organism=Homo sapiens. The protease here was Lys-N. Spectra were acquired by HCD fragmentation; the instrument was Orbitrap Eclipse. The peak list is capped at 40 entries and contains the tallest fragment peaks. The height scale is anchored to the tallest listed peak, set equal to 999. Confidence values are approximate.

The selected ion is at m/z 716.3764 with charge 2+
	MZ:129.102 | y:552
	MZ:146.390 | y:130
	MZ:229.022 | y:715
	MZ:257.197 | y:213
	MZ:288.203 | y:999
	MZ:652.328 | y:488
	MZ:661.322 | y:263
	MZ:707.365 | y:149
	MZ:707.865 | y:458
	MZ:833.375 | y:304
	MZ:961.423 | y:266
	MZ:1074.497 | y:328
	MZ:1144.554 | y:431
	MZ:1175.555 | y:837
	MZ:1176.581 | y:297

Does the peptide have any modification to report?
No, there is none to report.

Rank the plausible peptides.
KKTIQGDEEDLR
Est. probability: 0.99
Not ruled out: none in contention

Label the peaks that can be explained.
257.197 b2+, 288.203 y2+, 652.328 y11++, 661.322 y5+, 707.365 precursor-H2O++, 707.865 precursor-NH3++, 961.423 y8+, 1074.497 y9+, 1144.554 b10+, 1175.555 y10+

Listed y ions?
y2, y5, y8, y9, y10 and y11.